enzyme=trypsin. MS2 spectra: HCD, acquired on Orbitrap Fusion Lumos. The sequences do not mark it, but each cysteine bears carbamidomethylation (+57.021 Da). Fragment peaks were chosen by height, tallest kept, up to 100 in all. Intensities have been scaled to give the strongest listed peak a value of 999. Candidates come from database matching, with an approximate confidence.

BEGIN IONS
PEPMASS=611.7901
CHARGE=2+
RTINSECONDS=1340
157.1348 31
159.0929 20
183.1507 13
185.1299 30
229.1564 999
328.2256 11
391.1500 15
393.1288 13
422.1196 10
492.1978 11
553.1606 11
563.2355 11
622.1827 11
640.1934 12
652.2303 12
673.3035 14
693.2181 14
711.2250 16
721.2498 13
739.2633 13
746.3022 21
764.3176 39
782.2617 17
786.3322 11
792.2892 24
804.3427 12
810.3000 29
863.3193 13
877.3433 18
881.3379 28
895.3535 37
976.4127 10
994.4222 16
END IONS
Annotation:
ion	m/z
y2	229.1564
y3	328.2256
b2	185.1299
b7	764.3176
b8	895.3535
b9	994.4222
b7-H2O	746.3022
b8-H2O	877.3433
b9-H2O	976.4127
a2	157.1348
int. CMV	391.1500
int. TCM	393.1288
int. CTC	422.1196
int. TCMV	492.1978
int. CTCM	553.1606
Sequences that fit:
1) AIASCTCMVPL (moderate)
Measured neutral mass: 1221.566 Da